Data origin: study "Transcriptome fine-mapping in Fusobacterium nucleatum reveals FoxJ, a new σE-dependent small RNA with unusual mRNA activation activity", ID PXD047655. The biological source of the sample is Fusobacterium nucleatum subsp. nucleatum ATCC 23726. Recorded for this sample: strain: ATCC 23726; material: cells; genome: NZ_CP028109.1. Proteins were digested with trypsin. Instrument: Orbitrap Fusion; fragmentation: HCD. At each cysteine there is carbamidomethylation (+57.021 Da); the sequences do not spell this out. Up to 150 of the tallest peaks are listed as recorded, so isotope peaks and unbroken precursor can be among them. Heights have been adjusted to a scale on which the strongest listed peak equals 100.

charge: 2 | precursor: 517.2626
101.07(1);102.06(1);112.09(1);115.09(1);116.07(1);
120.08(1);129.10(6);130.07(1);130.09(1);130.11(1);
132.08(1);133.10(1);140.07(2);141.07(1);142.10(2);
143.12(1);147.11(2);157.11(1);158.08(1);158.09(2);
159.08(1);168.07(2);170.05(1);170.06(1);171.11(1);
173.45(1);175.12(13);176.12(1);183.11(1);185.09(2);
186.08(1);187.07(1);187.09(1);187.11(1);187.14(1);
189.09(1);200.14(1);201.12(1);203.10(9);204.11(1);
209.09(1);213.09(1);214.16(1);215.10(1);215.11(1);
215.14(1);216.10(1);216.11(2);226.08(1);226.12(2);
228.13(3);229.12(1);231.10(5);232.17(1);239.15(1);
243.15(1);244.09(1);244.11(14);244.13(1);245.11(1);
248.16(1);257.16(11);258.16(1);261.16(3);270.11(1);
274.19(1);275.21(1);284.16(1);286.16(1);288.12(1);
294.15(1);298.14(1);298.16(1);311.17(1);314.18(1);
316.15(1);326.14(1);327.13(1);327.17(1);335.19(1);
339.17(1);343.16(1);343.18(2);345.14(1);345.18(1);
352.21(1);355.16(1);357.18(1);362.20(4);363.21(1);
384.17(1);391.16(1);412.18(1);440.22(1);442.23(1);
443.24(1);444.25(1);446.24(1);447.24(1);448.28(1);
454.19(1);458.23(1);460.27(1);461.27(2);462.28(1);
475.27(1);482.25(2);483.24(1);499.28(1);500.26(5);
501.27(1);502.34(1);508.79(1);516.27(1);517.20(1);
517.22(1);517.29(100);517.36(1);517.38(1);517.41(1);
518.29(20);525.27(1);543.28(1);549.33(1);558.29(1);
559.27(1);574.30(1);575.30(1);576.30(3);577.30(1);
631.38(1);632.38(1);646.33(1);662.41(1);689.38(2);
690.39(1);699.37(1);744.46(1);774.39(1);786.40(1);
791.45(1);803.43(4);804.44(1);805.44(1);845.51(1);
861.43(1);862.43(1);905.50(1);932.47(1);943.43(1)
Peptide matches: {"TENLDVTNK": "99%"}
Modified residues: none; Elemental formula: C42H72N12O18; Theoretical neutral mass: 1032.5088 Da; Precursor error: +1.8 ppm; Bonds covered: 8 of 8; Species: Fusobacterium nucleatum; Neutral mass: 1032.511 Da
Ions assigned: imm(E) = 102.06, y1-H2O = 129.10, y1-NH3 = 130.09, y1-H2O iso1 = 130.11, y1 = 147.11, a2 = 203.10, a2 iso1 = 204.11, b2-H2O = 213.09, b2 = 231.10, y2-H2O = 243.15, y2-NH3 = 244.13, y2 = 261.16, internal DVT-H2O = 298.14, internal DVT = 316.15, b3-H2O = 327.13, internal ENL-H2O = 339.17, internal NLD = 343.16, b3 = 345.14, y3-NH3 = 345.18, internal ENL = 357.18, y3 = 362.20, y3 iso1 = 363.21, b4-H2O = 440.22, internal NLDV = 442.23, b4 = 458.23, y4 = 461.27, y4 iso1 = 462.28, y5-H2O = 558.29, y5-NH3 = 559.27, y5 = 576.30, y5 iso1 = 577.30, y6 = 689.38, y6 iso1 = 690.39, y7-NH3 = 786.40, y7 = 803.43, y7 iso1 = 804.44, y7 iso2 = 805.44, y8 = 932.47